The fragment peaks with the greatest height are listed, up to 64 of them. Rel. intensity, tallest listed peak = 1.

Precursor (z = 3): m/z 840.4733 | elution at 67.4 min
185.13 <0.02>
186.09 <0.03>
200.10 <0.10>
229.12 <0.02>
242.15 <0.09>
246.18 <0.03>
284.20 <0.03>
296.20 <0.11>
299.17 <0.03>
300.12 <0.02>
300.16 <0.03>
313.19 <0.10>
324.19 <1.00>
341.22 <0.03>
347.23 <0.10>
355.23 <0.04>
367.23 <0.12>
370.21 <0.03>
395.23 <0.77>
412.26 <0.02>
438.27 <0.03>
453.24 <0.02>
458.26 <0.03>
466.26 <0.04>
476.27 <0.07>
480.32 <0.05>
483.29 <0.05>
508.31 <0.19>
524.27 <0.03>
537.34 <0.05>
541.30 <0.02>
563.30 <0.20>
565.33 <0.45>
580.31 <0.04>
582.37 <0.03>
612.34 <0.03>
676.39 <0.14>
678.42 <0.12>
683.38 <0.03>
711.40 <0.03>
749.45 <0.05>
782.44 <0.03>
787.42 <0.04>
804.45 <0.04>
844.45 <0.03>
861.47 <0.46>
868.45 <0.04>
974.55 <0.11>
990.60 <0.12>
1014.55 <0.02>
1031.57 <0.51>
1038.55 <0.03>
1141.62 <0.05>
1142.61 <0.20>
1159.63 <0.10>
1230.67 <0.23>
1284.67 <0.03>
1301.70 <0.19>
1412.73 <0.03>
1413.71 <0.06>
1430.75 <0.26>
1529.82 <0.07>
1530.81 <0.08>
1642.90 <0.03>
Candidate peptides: {"(-17.03)-QVLALGLAQLVEAAQGLGQLSETVK": "almost certain"}
PTMs: cyclisation to pyroglutamate on the N-terminus
Backbone bonds with an ion: 21 of 24
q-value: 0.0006
Residues whose order the peaks leave open: Q1-L3, V24-K25
Peak labels: y2 246.18, y3 347.23, y4 476.27, y5 563.30, y6 676.39, y7 804.45, y8 861.47, y9 974.55, y10 1031.57, y11 1159.63, y12 1230.67, y13 1301.70, y14 1430.75, y15 1529.82, y16 1642.90, b3 324.19, b4 395.23, b5 508.31, b6 565.33, b7 678.42, b8 749.45, b10 990.60, y4-H2O 458.26, y7-NH3 787.42, y8-NH3 844.45, y10-NH3 1014.55, y11-H2O 1141.62, y11-NH3 1142.61, y13-NH3 1284.67, y14-H2O 1412.73, y14-NH3 1413.71, a3 296.20, a4 367.23, a5 480.32, a6 537.34, internal LA 185.13, internal QG 186.09, internal AQ 200.10, internal VE 229.12, internal QL 242.15, internal VLA 284.20, internal QGL 299.17, internal VEA 300.16, internal LAQ 313.19, internal QLV 341.22, internal LALG 355.23, internal GLAQ 370.21, internal AQLV 412.26, y15 isotope 1530.81

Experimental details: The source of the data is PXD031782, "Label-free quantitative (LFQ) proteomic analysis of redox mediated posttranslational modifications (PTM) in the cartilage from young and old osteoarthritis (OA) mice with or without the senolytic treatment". Taxonomy: Mus musculus. Recorded for this sample: strain: C57BL/6; material: knee joint cartilage; health: osteoarthritis (anterior cruciate ligament transection). The peptides come from proteins digested with trypsin. Acquisition was done on Q Exactive HF.